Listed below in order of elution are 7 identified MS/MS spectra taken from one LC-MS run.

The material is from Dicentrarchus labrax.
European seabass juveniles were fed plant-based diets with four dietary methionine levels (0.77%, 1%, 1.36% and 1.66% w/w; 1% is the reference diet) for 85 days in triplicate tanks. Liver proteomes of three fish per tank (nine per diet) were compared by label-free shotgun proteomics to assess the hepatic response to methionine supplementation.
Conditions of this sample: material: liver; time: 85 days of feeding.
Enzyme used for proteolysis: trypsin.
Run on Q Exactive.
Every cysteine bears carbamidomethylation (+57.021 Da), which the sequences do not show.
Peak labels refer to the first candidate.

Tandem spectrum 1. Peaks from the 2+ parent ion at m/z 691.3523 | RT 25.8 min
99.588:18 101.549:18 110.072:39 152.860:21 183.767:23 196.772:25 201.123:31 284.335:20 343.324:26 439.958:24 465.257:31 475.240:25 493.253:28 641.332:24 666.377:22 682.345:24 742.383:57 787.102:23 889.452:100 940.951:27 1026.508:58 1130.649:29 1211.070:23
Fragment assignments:
mz,ion
110.072,imm(H)
201.123,internal TV
465.257,a6
475.240,b6-H2O
493.253,b6
641.332,y5
682.345,parent-H2O²⁺
742.383,y6
889.452,y7
1026.508,y8
Proposed sequence: AGGGIHFTVEHTR, 90%
PTMs: none
Molecular formula: C60H92N20O18
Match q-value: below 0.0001
Source protein: Probable imidazolonepropionase (amdhd1, A0A8P4KDE5)
Organism: Dicentrarchus labrax

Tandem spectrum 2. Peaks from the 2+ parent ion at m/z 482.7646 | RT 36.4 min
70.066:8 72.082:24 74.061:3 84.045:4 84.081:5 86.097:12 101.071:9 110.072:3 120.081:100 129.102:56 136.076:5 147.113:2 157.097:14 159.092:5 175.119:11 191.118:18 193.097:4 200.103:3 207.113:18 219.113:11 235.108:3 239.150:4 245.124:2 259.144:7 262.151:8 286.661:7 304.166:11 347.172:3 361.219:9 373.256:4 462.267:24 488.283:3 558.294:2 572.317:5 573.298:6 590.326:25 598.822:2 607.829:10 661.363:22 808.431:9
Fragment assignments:
mz,ion
72.082,imm(V)
74.061,imm(T)
84.045,imm(Q-NH3)
101.071,imm(Q)
120.081,imm(F)
129.102,a2
157.097,b2
175.119,y1
191.118,internal FA-CO
200.103,internal AQ
219.113,internal FA
245.124,y2-NH3
262.151,y2
286.661,y5-H2O²⁺
304.166,b3
347.172,internal FAQ
361.219,y3
462.267,y4
572.317,y5-H2O
573.298,y5-NH3
590.326,y5
661.363,y6
808.431,y7
Proposed sequence: GVFAQTVSR, 99%
PTMs: none
Molecular formula: C42H69N13O13
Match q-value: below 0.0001
Source protein: VWFA domain-containing protein (col6a1, A0A8P4GLQ6)
Organism: Dicentrarchus labrax

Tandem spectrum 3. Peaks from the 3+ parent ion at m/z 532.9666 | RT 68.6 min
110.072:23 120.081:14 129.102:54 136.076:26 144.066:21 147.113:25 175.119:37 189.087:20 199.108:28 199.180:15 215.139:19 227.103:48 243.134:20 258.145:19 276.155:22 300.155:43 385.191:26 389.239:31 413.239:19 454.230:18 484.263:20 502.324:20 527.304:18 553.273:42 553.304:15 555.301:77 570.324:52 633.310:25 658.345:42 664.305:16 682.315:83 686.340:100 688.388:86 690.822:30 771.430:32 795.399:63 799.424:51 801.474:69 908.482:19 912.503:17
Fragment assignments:
mz,ion
129.102,y1-H2O
147.113,y1
258.145,y2-H2O
276.155,y2
300.155,internal EIG
389.239,y3
413.239,internal IGEI
454.230,internal NPEI
502.324,y4
553.304,b5-NH3
570.324,b5
688.388,y6
801.474,y7
912.503,y8-H2O
Proposed sequence: VKEVNPEIGEILEK, 99%
PTMs: none
Molecular formula: C71H121N17O24
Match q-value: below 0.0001

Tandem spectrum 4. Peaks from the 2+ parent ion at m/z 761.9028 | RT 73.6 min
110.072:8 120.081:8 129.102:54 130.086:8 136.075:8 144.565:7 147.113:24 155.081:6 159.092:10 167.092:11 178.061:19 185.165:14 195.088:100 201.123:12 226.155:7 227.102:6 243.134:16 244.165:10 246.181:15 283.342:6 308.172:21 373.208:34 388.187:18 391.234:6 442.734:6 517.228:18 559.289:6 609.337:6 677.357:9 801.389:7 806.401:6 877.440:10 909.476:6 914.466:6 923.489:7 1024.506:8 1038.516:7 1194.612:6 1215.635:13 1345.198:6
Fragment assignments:
mz,ion
110.072,imm(H)
129.102,y1-H2O
130.086,y1-NH3
147.113,y1
159.092,imm(W)
167.092,a2
195.088,b2
201.123,internal IS
227.102,internal PE
308.172,b3
373.208,y3
559.289,y4
609.337,b6
801.389,y6
914.466,y7
1215.635,y10
Proposed sequence: GHISTLLQNWPEK, 98%
PTMs: none
Molecular formula: C69H107N19O20
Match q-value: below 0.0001
Source protein: Malic enzyme (me1, A0A8C4EJT9)
Organism: Dicentrarchus labrax

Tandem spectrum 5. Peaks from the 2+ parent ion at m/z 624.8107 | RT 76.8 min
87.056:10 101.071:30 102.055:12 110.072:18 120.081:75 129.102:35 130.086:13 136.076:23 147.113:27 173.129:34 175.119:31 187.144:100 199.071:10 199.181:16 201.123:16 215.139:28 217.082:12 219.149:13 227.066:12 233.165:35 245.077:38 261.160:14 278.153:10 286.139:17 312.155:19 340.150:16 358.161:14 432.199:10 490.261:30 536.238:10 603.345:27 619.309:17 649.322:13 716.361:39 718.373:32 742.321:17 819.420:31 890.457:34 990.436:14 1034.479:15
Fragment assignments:
mz,ion
101.071,imm(Q)
102.055,imm(E)
129.102,y1-H2O
130.086,y1-NH3
147.113,y1
187.144,a2
215.139,b2
278.153,y2
536.238,y4
649.322,y5
1034.479,y8
Proposed sequence: TLEQQLEEMK, 95%
PTMs: none
Molecular formula: C52H89N13O20S
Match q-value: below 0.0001
Source protein: Myosin-10 (LOC127356306, A0A8C4I0B1)
Organism: Dicentrarchus labrax
Probably mixed in: EDIATDISLDR (2+, m/z 624.31): y1 175.119, b2 245.077, b3 358.161, y4 490.261, y5 603.345, y6 718.373, y7 819.420, y8 890.457

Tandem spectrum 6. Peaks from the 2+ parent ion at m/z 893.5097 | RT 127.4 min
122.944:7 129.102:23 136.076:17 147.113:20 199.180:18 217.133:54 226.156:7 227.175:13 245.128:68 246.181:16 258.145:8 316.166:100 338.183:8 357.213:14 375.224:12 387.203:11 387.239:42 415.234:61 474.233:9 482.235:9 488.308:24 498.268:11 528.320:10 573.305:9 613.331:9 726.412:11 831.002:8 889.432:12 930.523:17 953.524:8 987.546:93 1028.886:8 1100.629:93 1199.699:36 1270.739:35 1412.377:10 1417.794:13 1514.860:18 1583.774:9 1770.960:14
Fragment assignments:
mz,ion
129.102,y1-H2O
147.113,y1
199.180,internal LI-CO
217.133,internal PF-CO
227.175,internal LI
245.128,internal PF
246.181,y2
258.145,internal IGS
316.166,internal PFA
357.213,y3-H2O
375.224,y3
415.234,internal PFAV
488.308,y4
498.268,b5-H2O
528.320,internal PFAVI
930.523,y8
987.546,y9
1100.629,y10
1199.699,y11
1270.739,y12
1417.794,y13
1514.860,y14
Proposed sequence: ASIPFAVIGSNQLIEVK, 99%
PTMs: none
Molecular formula: C82H136N20O24
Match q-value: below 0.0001
Source protein: Septin (zgc:63587, A0A8C4DYZ2)
Organism: Dicentrarchus labrax

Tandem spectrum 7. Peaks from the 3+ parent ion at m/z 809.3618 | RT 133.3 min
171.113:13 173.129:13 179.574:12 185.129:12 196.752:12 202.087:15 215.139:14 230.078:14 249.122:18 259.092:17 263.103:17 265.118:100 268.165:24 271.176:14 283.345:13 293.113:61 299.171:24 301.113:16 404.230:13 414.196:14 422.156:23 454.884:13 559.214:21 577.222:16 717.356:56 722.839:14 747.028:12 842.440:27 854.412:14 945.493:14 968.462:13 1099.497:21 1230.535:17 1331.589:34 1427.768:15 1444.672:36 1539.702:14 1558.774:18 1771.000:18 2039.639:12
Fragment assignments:
mz,ion
185.129,internal AI
215.139,internal IT
230.078,internal DN
259.092,internal EE
263.103,internal FD
265.118,a2
293.113,b2
299.171,internal NAI
301.113,internal DNA
404.230,y3
414.196,internal DNAI
422.156,b3
717.356,y6
722.839,y12²⁺
854.412,y7
968.462,y8
1099.497,y9
1230.535,y10
1331.589,y11
1444.672,y12
Proposed sequence: YEEFDNAIITMMNHPTDAWK, 99%
PTMs: none
Molecular formula: C108H156N26O34S2
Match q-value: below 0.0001
Source protein: Clathrin heavy chain (cltca, A0A8P4G7Q3)
Organism: Dicentrarchus labrax